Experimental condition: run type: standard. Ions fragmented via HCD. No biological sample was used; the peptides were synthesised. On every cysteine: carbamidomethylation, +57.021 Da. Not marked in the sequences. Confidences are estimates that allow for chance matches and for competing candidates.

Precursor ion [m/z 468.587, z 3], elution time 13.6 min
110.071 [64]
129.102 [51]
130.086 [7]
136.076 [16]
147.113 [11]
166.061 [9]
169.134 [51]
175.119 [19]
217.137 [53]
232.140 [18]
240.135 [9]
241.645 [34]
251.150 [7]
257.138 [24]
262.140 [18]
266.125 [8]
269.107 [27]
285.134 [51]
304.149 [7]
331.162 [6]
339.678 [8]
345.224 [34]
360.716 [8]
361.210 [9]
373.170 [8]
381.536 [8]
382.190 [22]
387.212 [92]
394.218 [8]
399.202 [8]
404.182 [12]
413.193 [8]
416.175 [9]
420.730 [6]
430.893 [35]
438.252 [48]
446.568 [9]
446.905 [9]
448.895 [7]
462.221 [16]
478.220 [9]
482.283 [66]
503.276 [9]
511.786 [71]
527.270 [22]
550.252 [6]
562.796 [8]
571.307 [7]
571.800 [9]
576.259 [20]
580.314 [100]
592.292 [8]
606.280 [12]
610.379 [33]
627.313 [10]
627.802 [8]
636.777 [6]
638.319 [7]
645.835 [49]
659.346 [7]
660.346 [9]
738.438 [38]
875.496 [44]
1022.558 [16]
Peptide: IMHFHQKHIGR - 0.99
Explained intensity: 71%; Observed mass: 1402.739 Da; Order not shown by the fragments: none
Identified fragments: immonium H at 110.071, y(1) at 175.119, a(2) at 217.137, y(2) at 232.140, y(4)^2 at 241.645, internal HI at 251.150, internal HF-CO at 257.138, internal HQ at 266.125, internal MH at 269.107, internal HF at 285.134, y(3) at 345.224, y(6)-NH3^2 at 361.210, b(3) at 382.190, y(9)^3 at 387.212, internal HQK at 394.218, internal FHQ at 413.193, internal MHF at 416.175, y(10)^3 at 430.893, y(7)^2 at 438.252, y(4) at 482.283, y(8)-NH3^2 at 503.276, y(8)^2 at 511.786, internal HFHQ at 550.252, y(9)-NH3^2 at 571.800, y(9)^2 at 580.314, y(5) at 610.379, y(10)^2 at 645.835, y(6) at 738.438, y(7) at 875.496, y(8) at 1022.558